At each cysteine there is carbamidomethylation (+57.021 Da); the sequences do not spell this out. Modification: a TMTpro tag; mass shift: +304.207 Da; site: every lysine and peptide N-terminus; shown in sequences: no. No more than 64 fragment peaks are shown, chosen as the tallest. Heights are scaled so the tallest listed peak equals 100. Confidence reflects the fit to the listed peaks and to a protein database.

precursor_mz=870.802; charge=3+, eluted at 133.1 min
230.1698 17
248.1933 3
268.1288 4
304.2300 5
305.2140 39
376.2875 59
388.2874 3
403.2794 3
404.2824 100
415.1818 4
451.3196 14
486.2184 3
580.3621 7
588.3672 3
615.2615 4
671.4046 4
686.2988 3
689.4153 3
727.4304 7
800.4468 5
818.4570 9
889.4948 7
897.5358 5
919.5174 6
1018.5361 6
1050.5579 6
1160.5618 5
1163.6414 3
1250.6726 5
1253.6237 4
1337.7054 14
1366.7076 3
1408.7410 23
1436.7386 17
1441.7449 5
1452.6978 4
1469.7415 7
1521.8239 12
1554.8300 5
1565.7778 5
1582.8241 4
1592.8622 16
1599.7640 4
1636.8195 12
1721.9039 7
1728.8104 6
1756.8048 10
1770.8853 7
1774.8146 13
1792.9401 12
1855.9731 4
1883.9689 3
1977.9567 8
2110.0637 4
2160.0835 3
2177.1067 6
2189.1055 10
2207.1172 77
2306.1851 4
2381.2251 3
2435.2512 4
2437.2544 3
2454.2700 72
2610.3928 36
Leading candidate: none found
Precursor neutral mass: 2609.384 Da

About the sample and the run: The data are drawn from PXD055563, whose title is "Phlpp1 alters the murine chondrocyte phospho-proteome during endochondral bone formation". Derived from Mus musculus. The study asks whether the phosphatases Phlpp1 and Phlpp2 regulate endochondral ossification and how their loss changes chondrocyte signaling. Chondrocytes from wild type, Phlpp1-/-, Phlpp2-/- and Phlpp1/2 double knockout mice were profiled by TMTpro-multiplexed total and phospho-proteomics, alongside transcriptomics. Sample conditions: material: chondrocytes; extract: total protein (unenriched); fraction: 03. Protein digestion was performed with trypsin. The experiment used Orbitrap Fusion Lumos as its mass spectrometer.